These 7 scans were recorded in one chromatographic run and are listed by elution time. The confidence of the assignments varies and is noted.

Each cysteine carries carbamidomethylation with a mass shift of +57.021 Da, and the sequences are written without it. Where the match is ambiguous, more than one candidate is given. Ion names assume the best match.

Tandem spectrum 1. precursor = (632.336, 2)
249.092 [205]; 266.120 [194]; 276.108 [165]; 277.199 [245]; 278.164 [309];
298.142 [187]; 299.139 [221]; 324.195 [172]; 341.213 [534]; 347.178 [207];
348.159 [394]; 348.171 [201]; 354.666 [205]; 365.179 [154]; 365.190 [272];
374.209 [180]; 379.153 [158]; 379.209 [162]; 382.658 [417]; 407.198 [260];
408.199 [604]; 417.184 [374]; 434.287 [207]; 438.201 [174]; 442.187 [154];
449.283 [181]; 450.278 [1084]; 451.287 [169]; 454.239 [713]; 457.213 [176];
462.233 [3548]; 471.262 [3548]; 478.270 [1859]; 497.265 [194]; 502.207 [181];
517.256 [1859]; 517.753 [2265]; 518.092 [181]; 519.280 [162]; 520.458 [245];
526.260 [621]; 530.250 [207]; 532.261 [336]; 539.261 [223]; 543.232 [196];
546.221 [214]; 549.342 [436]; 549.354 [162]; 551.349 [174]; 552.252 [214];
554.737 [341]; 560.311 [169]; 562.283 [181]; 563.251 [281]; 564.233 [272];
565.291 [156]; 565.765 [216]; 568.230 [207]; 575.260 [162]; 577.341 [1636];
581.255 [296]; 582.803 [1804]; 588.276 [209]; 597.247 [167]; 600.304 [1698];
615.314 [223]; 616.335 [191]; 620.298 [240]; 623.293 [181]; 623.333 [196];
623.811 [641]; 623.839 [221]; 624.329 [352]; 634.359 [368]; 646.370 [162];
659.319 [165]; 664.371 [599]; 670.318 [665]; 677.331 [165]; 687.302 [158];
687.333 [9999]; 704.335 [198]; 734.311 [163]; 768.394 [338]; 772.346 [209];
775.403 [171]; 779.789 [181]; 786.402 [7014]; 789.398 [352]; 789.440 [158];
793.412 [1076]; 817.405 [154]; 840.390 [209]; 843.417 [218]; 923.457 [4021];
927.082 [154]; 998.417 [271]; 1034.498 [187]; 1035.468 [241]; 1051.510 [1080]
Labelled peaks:
- 374.209: y3
- 471.262: y4
- 600.304: y5
- 687.333: y6
- 786.402: y7
- 923.457: y8
- 462.233: y8++
- 1051.510: y9
- 526.260: y9++
- 582.803: y10++
- 341.213: b3
- 478.270: b4
- 577.341: b5
- 664.371: b6
- 793.412: b7
- 454.239: y4-NH3
- 768.394: y7-H2O
- 1034.498: y9-NH3
- 517.256: y9-H2O++
- 517.753: y9-NH3++
- 560.311: b5-NH3
- 775.403: b7-H2O
- 450.278: a4
- 549.342: a5
- 623.333: prec-H2O++
- 266.120: QH internal
- 365.190: QHV internal
- 442.187: SEPQ internal
- 623.839: prec-H2O++ isotope
Matches:
#1 VLQHVSEPQAR, very high, 99%
Intensity explained: 74%

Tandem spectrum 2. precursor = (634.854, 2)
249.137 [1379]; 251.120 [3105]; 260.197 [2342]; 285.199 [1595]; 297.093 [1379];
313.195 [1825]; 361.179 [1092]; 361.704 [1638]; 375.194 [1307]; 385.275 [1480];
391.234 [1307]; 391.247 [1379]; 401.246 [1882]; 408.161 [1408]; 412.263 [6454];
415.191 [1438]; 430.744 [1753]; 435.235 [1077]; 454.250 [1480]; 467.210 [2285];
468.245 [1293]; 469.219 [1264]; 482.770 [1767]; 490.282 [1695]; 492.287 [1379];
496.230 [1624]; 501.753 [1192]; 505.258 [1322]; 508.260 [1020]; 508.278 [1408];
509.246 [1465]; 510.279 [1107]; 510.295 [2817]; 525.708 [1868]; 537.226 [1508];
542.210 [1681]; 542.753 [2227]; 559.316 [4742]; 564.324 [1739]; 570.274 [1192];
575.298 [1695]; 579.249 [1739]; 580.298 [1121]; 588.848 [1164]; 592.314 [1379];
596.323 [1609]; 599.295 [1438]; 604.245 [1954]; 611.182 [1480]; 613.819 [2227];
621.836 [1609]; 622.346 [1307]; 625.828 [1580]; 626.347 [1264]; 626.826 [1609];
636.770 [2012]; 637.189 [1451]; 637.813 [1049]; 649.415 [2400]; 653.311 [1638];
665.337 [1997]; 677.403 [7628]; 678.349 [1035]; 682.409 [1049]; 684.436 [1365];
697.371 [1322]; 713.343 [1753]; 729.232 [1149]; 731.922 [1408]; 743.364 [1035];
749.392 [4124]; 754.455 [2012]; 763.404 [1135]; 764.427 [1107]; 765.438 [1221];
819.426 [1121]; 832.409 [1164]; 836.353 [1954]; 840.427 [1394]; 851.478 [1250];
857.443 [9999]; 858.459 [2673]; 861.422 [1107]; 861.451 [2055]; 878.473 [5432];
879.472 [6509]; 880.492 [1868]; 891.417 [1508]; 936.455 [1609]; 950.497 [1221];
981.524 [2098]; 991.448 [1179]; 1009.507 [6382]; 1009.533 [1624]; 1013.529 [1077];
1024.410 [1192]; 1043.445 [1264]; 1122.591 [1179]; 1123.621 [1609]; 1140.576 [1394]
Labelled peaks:
- 260.197: y2
- 391.234: y3
- 592.314: y5
- 857.443: y8
- 313.195: b3
- 412.263: b4
- 677.403: b7
- 764.427: b8
- 878.473: b9
- 1009.533: b10
- 505.258: b10++
- 1122.591: b11
- 743.364: y7-NH3
- 840.427: y8-NH3
- 492.287: b5-NH3
- 861.451: b9-NH3
- 430.744: b9-H2O++
- 285.199: a3
- 981.524: a10
- 626.347: prec-NH3++
Matches:
#1 RGVVPPASNMLK, very high, 99%
Intensity explained: 28%

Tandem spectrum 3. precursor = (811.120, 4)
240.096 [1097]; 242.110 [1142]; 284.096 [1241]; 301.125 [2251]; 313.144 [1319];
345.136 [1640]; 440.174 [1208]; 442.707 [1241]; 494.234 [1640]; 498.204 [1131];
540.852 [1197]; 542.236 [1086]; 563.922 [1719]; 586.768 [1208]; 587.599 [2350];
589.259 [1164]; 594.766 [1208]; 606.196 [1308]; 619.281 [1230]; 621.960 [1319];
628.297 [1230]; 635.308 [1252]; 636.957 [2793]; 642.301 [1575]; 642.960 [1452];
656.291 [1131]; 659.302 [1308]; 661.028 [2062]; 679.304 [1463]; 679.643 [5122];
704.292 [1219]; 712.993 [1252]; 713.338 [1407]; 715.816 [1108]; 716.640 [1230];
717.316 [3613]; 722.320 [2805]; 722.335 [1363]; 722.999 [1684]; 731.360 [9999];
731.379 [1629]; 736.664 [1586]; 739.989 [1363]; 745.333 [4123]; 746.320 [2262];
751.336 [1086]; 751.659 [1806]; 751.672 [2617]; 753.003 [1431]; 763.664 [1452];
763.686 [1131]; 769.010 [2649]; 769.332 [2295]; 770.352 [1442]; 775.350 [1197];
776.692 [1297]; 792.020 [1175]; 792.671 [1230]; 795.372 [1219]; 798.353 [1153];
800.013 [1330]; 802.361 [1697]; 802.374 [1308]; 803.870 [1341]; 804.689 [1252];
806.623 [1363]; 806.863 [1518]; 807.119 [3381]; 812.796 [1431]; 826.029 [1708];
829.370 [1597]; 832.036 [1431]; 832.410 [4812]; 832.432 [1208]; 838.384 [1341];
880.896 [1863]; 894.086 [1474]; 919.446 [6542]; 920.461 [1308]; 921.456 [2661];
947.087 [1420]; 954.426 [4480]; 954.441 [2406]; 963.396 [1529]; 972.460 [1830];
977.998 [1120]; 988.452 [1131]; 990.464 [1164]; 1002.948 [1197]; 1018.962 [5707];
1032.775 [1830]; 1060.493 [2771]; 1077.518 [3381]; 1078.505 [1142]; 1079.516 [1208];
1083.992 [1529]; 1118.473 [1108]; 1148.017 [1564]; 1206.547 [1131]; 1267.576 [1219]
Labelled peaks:
- 731.379: y6
- 832.410: y7
- 919.446: y8
- 990.464: y9
- 1077.518: y10
- 1206.547: y11
- 770.352: y28++++
- 301.125: b2
- 704.292: b6
- 1267.576: b11
- 751.336: b13++
- 563.922: b15+++
- 880.896: b16++
- 587.599: b16+++
- 954.441: b17++
- 679.304: b18+++
- 722.335: b19+++
- 972.460: y9-H2O
- 1060.493: y10-NH3
- 594.766: y11-H2O++
- 659.302: y12-NH3++
- 498.204: b4-H2O
- 806.623: prec-H2O++++
- 806.863: prec-NH3++++
- 345.136: QES internal
- 807.119: prec-NH3++++ isotope
Matches:
#1 YHSQSTQVQAHPHSTAFQESASTPETWAK, high, 90%
Intensity explained: 29%

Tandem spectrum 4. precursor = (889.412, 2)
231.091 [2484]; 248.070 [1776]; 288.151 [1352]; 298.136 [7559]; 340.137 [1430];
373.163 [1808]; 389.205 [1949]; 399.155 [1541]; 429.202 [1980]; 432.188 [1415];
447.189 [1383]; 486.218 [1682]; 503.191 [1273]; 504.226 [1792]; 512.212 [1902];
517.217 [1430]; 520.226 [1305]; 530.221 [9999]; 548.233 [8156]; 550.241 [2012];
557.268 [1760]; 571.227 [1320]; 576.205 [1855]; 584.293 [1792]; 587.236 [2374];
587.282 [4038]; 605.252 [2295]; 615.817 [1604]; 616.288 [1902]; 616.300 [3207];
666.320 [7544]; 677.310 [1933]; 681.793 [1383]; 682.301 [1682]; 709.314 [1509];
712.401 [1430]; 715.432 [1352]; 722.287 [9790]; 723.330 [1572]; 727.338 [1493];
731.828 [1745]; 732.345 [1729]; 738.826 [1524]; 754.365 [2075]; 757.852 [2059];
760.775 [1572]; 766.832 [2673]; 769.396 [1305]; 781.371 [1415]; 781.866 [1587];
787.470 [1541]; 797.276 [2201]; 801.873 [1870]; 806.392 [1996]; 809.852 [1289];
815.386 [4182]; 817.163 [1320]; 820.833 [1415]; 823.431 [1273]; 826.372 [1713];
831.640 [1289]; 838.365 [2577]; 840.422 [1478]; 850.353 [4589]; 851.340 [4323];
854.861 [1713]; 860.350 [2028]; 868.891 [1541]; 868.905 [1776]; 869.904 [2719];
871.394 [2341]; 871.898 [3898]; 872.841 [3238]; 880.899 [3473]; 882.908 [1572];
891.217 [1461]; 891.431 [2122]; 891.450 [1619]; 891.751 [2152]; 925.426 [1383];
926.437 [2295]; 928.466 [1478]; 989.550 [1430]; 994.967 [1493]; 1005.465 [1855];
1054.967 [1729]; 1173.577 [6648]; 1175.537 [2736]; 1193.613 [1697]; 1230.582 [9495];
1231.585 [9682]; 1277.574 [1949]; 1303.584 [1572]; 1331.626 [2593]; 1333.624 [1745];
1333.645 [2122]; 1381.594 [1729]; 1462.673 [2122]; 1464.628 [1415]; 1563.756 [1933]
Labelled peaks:
- 722.287: y6
- 850.353: y7
- 1173.577: y10
- 587.282: y10++
- 1230.582: y11
- 1331.626: y12
- 666.320: y12++
- 1462.673: y13
- 731.828: y13++
- 781.371: y14++
- 447.189: b4
- 548.233: b5
- 605.252: b6
- 815.386: b8
- 928.466: b9
- 1303.584: b12
- 723.330: y13-NH3++
- 298.136: b3-H2O
- 530.221: b5-H2O
- 587.236: b6-H2O
- 288.151: a3
- 880.899: prec-NH3++
- 781.866: y14++ isotope
- 1231.585: y11 isotope
Matches:
#1 ESVMTGPLLQSCCAPK, very high, 99%
Intensity explained: 43%

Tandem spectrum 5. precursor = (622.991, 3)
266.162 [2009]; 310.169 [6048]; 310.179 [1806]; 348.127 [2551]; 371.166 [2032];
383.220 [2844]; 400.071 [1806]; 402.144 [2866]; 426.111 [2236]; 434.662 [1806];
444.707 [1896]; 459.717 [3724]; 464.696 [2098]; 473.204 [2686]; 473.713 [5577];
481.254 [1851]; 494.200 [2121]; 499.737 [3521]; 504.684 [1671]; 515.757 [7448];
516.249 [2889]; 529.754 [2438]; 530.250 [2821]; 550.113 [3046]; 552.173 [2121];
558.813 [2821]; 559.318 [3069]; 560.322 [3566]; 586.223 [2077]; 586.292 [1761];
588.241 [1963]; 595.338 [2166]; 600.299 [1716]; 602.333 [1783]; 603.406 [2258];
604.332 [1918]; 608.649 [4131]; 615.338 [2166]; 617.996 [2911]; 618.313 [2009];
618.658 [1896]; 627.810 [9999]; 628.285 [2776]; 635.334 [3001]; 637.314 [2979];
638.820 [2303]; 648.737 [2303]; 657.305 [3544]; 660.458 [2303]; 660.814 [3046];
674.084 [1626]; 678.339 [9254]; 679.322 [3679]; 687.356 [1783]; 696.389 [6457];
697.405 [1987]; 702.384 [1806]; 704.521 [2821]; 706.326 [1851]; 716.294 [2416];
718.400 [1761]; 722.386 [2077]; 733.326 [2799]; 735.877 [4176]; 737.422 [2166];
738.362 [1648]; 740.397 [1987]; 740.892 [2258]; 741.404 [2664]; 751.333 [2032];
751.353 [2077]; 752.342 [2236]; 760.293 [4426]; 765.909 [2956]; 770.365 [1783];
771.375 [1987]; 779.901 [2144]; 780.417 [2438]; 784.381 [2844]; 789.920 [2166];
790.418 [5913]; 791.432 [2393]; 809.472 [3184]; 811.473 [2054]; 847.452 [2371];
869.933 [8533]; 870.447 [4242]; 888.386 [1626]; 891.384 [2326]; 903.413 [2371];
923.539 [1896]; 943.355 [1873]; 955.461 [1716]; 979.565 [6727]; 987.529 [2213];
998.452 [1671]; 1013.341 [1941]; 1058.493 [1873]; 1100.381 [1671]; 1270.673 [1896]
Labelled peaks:
- 310.179: y2
- 595.338: y5
- 696.389: y6
- 809.472: y7
- 979.565: y9
- 558.813: y10++
- 740.397: y13++
- 789.920: y14++
- 869.933: y15++
- 751.353: b6
- 888.386: b7
- 444.707: b7++
- 473.204: b8++
- 1058.493: b9
- 529.754: b9++
- 586.292: b10++
- 687.356: b12++
- 371.166: b3-NH3
- 733.326: b6-H2O
- 464.696: b8-NH3++
- 627.810: b11-H2O++
- 678.339: b12-H2O++
- 494.200: CVFS internal
- 559.318: y10++ isotope
- 740.892: y13++ isotope
Matches:
#1 KCVFSEHGLLTTIAYK, moderate, 65%
#2 KCVFSEHGLLTTLAYK, very low, 30%
These differ only by I and L, which have the same mass.

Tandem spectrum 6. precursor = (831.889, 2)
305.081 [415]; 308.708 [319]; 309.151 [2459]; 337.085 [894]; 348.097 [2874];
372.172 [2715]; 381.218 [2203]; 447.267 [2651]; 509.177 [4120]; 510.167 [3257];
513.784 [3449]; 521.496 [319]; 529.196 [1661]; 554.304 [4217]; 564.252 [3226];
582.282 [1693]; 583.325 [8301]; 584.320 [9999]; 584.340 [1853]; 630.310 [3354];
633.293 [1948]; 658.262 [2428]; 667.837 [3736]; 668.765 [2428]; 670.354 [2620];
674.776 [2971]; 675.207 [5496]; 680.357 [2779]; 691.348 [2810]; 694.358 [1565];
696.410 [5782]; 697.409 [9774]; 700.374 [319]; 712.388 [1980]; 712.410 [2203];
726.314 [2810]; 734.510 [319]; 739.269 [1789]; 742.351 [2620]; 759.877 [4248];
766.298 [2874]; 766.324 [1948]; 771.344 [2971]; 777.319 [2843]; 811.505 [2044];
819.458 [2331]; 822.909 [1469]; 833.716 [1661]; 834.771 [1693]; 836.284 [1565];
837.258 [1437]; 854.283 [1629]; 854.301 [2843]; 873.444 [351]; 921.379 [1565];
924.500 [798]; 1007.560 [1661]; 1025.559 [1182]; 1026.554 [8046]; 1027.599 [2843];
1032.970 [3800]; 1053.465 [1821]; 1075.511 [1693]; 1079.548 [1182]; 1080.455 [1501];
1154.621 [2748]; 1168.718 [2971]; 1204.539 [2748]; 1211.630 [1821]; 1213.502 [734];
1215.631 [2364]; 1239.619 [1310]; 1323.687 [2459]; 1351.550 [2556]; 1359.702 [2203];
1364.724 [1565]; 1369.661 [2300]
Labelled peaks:
- 583.325: y5
- 696.410: y6
- 1025.559: y9
- 1154.621: y10
- 1211.630: y11
- 759.877: y13++
- 509.177: b5
- 739.269: b7
- 854.301: b8
- 1080.455: b10
- 1007.560: y9-H2O
- 836.284: b8-H2O
- 822.909: prec-H2O++
Matches:
#1 GSCFGETDILHASLR, very high, 99%
Intensity explained: 20%

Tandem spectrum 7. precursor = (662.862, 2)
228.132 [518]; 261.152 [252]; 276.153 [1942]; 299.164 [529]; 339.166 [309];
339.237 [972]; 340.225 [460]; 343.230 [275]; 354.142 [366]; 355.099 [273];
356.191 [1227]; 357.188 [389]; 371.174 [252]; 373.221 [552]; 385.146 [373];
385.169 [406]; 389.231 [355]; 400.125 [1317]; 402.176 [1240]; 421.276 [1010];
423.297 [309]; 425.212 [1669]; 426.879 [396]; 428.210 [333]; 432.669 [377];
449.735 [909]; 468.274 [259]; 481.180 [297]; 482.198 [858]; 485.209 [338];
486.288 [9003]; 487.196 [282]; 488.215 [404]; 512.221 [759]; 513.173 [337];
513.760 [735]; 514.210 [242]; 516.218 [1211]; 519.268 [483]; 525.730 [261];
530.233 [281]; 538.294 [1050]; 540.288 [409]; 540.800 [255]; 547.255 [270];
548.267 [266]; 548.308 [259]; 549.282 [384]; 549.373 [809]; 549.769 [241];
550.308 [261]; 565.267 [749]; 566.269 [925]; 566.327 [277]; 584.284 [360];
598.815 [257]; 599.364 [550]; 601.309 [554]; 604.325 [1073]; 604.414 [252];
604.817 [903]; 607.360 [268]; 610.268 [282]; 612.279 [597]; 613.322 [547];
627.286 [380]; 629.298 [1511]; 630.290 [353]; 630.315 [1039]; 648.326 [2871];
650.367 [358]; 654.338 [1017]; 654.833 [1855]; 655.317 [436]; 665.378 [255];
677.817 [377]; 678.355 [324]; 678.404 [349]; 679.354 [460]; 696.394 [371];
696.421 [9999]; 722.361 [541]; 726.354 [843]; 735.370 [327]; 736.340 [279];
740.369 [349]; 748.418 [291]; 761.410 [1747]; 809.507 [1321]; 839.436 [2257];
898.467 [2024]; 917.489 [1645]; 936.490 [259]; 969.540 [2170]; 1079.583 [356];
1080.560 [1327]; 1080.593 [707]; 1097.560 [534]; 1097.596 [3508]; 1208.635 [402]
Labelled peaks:
- 276.153: y2
- 389.231: y3
- 486.288: y4
- 599.364: y5
- 696.421: y6
- 809.507: y7
- 969.540: y8
- 1097.596: y9
- 613.322: y10++
- 228.132: b2
- 356.191: b3
- 516.218: b4
- 629.298: b5
- 726.354: b6
- 839.436: b7
- 936.490: b8
- 468.274: y4-H2O
- 678.404: y6-H2O
- 1079.583: y9-H2O
- 1080.560: y9-NH3
- 540.288: y9-H2O++
- 1208.635: y10-NH3
- 604.325: y10-H2O++
- 604.817: y10-NH3++
- 339.166: b3-NH3
- 612.279: b5-NH3
- 601.309: a5
- 339.237: PLK internal
- 371.174: CIP internal
- 402.176: QCI internal
- 421.276: IPLP internal
- 530.233: QQCI internal
- 549.373: PLPLK internal
Matches:
#1 VQQCIPLPLKE, very high, 99%
Intensity explained: 55%

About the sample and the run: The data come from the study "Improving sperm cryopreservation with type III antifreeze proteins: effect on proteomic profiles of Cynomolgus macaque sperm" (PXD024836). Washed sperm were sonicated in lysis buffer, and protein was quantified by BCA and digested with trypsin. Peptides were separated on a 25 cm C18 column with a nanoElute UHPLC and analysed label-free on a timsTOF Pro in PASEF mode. Conditions of this sample: organism: Macaca fascicularis; material: sperm. The proteins had been digested by trypsin. The peptides were measured on timsTOF Pro.